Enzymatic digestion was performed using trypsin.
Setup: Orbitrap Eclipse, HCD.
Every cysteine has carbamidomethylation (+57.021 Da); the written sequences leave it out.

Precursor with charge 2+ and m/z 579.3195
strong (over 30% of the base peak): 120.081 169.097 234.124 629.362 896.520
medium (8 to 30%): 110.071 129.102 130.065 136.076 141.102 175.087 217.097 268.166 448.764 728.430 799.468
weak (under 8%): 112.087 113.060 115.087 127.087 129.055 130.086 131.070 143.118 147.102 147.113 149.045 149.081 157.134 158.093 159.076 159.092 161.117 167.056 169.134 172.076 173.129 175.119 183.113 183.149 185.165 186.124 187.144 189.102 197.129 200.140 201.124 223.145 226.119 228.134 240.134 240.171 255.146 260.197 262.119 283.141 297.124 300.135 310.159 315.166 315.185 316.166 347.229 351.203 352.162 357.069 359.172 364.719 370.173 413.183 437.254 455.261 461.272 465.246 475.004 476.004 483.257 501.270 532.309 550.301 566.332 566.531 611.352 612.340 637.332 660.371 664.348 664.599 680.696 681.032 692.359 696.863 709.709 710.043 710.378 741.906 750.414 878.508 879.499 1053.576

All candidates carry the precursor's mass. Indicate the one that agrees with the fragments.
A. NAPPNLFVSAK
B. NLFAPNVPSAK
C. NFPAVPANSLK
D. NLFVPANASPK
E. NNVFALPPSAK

Answer: C

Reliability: 99%
Ion assignments:
y1: 147.113
y2: 260.197
y3: 347.229
y4: 461.272
y5: 532.309
y6: 629.362
y6++: 315.185
y7: 728.430
y7++: 364.719
y8: 799.468
y9: 896.520
y9++: 448.764
b2: 262.119
b3: 359.172
y1-H2O: 129.102
y1-NH3: 130.086
y6-H2O: 611.352
y6-NH3: 612.340
y9-H2O: 878.508
y9-NH3: 879.499
b4-NH3: 413.183
a2: 234.124
PA-CO internal: 141.102
PA internal: 169.097
VP-CO internal: 169.134
SL-CO internal: 173.129
SL-H2O internal: 183.113
VP internal: 197.129
SL internal: 201.124
PAV internal: 268.166
PAN internal: 283.141
NSL internal: 315.166
FPA internal: 316.166
PANS internal: 370.173
PANSL internal: 483.257
PAVPAN internal: 550.301
F immonium: 120.081